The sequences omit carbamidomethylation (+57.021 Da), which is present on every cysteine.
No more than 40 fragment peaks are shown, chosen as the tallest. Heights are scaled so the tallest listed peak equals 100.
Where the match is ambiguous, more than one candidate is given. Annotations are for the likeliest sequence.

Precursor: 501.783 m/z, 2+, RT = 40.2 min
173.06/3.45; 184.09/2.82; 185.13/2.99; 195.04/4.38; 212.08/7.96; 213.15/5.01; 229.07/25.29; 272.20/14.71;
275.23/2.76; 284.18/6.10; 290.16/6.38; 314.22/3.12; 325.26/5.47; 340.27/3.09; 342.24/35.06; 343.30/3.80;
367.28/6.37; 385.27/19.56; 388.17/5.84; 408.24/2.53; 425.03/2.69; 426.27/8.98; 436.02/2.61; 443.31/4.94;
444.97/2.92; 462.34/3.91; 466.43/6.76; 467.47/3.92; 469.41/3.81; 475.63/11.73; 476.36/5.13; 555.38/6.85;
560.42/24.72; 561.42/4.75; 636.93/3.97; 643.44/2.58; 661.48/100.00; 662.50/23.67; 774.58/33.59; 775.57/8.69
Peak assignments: 275.23 -> y2, 560.42 -> y5, 661.48 -> y6, 774.58 -> y7, 444.97 -> y8(2+), 229.07 -> b2, 342.24 -> b3, 443.31 -> b4, 643.44 -> y6-H2O, 212.08 -> b2-NH3, 325.26 -> b3-NH3, 426.27 -> b4-NH3, 314.22 -> a3, 561.42 -> y5 M+1, 662.50 -> y6 M+1, 775.57 -> y7 M+1
Hits:
1) NNITATLQK	0.99
Modified residues: none
Explained intensity: 68%
Cleavages seen: 5 of 8
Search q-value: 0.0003
Protein match: DUF1410 domain-containing protein (mhp446, Q600K9)
Species: Mesomycoplasma hyopneumoniae
Measured neutral mass: 1001.551 Da
Residues the ladder does not order: A5-L7, Q8-K9

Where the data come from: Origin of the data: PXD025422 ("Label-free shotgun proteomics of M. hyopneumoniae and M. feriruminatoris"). Organisms in this study: Mesomycoplasma hyopneumoniae 232 and Mycoplasma feriruminatoris. The sample: strain: 232; material: cells; medium: Hayflick medium without glucose with 0.5% sodium pyruvate; time: 48 h growth. Enzymatic digestion was performed using trypsin. Mass spectrometer LTQ Orbitrap Velos, fragmentation CID. Fragment masses are of low resolution, good to about 0.5 m/z.